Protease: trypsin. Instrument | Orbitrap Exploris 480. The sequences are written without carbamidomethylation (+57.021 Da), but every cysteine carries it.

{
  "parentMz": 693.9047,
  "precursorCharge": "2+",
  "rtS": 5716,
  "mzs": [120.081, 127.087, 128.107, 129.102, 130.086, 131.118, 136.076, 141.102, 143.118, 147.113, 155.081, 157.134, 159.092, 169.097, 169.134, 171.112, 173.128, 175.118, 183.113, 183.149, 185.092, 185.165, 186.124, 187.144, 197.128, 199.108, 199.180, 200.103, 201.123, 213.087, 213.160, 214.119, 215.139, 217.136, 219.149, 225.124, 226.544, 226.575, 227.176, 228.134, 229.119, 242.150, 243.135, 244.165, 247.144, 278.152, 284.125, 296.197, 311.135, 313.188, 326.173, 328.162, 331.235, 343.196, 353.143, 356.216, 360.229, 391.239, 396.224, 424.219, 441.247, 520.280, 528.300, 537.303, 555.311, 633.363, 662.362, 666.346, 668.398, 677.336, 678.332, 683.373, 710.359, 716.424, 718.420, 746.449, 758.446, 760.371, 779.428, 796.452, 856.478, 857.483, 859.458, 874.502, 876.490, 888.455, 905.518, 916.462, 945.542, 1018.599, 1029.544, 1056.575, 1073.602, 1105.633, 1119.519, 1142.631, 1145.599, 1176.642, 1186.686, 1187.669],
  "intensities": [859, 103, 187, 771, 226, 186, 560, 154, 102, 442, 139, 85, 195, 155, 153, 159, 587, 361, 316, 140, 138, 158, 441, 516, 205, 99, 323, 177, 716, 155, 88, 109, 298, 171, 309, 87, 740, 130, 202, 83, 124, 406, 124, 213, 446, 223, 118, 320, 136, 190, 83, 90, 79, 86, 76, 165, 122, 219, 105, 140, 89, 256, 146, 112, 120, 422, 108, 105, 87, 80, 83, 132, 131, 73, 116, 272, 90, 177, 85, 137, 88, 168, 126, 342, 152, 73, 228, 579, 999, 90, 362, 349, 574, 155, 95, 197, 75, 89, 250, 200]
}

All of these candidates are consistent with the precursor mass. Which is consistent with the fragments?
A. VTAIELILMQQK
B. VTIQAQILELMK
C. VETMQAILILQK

B, peptide VTIQAQILELMK.

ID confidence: 99%
Explained peaks: 147.113 y1 +K, 278.152 y2 +M, 391.239 y3 +L, 520.280 y4 +E, 633.363 y5 +L, 746.449 y6 +I, 874.502 y7 +Q, 945.542 y8 +A, 1073.602 y9 +Q, 537.303 y9++, 1186.686 y10 +I, 201.123 b2 +VT, 129.102 y1-H2O, 130.086 y1-NH3, 857.483 y7-NH3, 1056.575 y9-NH3, 528.300 y9-H2O++, 183.113 b2-H2O, 296.197 b3-H2O, 173.128 a2, 313.188 int IQA, 328.162 int QAQ, 343.196 int TIQ, 356.216 int ILE, 441.247 int IQAQ